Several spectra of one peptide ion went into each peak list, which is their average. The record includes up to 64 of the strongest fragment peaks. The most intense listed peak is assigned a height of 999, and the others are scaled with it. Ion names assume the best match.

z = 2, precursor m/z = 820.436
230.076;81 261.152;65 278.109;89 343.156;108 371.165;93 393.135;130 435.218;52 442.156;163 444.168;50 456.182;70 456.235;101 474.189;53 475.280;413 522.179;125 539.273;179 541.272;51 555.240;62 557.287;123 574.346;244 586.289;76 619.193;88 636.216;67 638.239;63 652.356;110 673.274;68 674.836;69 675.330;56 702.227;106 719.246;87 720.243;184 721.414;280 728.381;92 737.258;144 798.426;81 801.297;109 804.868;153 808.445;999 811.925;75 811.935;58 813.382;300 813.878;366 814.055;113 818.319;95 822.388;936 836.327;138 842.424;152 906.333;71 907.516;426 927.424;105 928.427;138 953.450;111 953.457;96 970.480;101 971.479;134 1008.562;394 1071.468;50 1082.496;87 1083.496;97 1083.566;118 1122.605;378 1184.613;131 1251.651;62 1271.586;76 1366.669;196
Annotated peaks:
y7	728.381
y8	842.424
y9	970.480
y10	1083.566
y11	1184.613
b2	230.076
b3	343.156
b4	456.235
b5	557.287
b7	798.426
y9-NH3	953.457
b5-H2O	539.273
b6-H2O	652.356
Ranked matches: {"NDLITIQNPNVVDGK": "99%"}
PTMs: none

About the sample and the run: Source species: Zea mays. The experiment used CID for fragmentation.